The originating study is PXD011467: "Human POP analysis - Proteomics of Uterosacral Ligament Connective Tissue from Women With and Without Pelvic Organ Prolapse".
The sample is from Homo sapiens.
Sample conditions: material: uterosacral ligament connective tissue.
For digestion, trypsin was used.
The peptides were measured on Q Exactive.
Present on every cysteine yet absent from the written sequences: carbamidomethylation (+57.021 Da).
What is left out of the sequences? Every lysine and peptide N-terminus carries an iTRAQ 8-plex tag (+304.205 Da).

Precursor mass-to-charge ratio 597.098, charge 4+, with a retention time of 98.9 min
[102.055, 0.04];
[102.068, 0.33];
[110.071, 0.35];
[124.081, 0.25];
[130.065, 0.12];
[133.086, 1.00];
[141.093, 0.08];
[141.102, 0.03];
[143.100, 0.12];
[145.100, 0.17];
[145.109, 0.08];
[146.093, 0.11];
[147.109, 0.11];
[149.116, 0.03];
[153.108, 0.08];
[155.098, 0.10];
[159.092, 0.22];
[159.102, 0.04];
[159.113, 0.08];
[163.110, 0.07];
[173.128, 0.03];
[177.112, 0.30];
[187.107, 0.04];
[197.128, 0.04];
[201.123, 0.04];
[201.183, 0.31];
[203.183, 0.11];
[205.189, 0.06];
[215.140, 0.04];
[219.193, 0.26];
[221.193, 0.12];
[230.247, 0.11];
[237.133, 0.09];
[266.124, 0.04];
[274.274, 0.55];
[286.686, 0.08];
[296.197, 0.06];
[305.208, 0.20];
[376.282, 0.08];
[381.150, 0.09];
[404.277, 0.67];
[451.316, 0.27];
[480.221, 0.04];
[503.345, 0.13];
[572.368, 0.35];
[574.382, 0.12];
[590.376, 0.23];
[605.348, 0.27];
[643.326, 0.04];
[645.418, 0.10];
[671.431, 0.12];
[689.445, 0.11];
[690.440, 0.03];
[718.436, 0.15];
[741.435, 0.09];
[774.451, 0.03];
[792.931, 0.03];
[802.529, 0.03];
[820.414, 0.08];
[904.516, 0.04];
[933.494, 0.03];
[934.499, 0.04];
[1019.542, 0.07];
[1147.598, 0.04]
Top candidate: VVSVLTVVHQDWLN[-17.0265]GK
Estimated probability: 0.75
Fragment ions: 404.277 [b1]; 572.368 [b3-H2O]; 110.071 [immonium H]; 451.316 [y1]; 605.348 [y3]; 590.376 [b3]; 159.092 [immonium W]; 305.208 [whole tag]; 718.436 [y4]; 503.345 [b2]; 671.431 [b4-H2O]; 689.445 [b4]; 741.435 [b11(2+)]; 381.150 [int HQD]; 376.282 [a1]; 1019.542 [y6]; 480.221 [int VHQD]; 904.516 [y5]; 1147.598 [y7]; 933.494 [y14-NH3(2+)]; 802.529 [b5]